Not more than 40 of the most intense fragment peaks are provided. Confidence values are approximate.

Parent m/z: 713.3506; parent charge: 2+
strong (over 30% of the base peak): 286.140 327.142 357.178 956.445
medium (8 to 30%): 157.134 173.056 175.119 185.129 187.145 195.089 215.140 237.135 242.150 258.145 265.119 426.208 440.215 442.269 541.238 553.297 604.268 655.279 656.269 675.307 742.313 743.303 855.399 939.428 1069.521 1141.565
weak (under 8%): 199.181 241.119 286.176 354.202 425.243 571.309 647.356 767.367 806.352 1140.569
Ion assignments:
327.142: y3+
426.208: y4+
541.238: y5+
655.279: y6+
742.313: y7+
855.399: y8+
956.445: y9+
1069.521: y10+
1140.569: y11+
173.056: b2+
286.140: b3+
357.178: b4+
571.309: b6+
939.428: y9-NH3+
553.297: b6-H2O+
258.145: a3+
157.134: int. LA-CO
185.129: int. LA
187.145: int. LT-CO
195.089: int. HG
215.140: int. LT
237.135: int. VH
242.150: int. GLA
286.176: int. ALT
1141.565: y11+ 13C
Top candidate: DGLALTLSNDVHGN
ID confidence: secure, 99%
Other possibilities: none in contention
Modified residues: none
Chemical formula: C59H96N18O23
Theoretical neutral mass: 1424.6896 Da
Mass error: -2.0 ppm
Intensity explained: 77%
Backbone bonds with an ion: 10 of 13
Residues whose order the peaks leave open: D1-G2, H12-N14

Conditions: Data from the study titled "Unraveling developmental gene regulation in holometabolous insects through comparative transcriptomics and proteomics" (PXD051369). Organism: Bombyx mori. Digestion: trypsin. Run on Orbitrap Exploris 480, fragmented with HCD.